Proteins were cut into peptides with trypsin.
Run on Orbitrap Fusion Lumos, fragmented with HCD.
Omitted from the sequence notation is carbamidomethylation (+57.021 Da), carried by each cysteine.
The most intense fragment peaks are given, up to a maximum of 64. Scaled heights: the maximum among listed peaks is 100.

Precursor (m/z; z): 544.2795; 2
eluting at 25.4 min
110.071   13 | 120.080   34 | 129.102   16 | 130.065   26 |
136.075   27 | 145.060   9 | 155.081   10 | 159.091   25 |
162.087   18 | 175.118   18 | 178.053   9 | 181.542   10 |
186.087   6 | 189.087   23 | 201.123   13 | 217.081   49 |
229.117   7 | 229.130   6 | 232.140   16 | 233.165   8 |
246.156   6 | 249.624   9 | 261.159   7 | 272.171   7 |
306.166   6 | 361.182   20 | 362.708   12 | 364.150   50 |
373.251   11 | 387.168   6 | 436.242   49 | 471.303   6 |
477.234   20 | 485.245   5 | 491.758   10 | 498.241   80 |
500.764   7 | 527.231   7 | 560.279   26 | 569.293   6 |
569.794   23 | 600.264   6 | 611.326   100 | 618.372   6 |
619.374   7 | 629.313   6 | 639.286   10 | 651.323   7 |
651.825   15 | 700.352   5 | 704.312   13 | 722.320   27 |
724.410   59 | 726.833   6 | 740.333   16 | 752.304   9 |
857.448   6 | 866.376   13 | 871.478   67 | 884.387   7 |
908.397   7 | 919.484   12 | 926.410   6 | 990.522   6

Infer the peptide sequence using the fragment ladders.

Charge 2+ and m/z 544.2795 put the neutral mass of the precursor at 1086.544 Da.

From the C-terminus, the y series, with water plus one proton (19.018) as its origin:
y1 175.118: +156.100 = R
y2 232.140: +57.022 = G
y3 361.182: +129.042 = E
y4 498.241: +137.059 = H
y5 611.326: +113.085 = L/I
y6 724.410: +113.084 = L/I
y7 871.478: +147.068 = F
The last y ion falls 216.07 short of MH+, which corresponds to a gap (could be D + T, or E + S, in either order)

For the b series, read from the N-terminus and start from a proton (1.007):
b2 217.081: +216.074 = a gap (could be D + T, or E + S, in either order)
b3 364.150: +147.069 = F
b4 477.234: +113.084 = L/I

The steps fix (216.074 Da)FLLHEGR, where a mass stands for residues that they leave open. L is written for L/I.

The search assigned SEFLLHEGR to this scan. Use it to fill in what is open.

216.074 Da is SE, whose residues add up to 216.075.
Total: 1086.546 Da calculated, 1086.544 Da from the precursor.

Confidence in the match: very high
Peaks accounted for: y1 +R at 175.118 | y2 +G at 232.140 | y3 +E at 361.182 | y4 +H at 498.241 | y4 2+ at 249.624 | y5 +L at 611.326 | y5 2+ at 306.166 | y6 +L at 724.410 | y6 2+ at 362.708 | y7 +F at 871.478 | y7 2+ at 436.242 | y8 2+ +E at 500.764 | b2 +SE at 217.081 | b3 +F at 364.150 | b4 +L at 477.234 | y8-H2O 2+ at 491.758 | a2 at 189.087 | int. FL-CO at 233.165 | int. FL at 261.159 | immonium H at 110.071 | immonium F at 120.080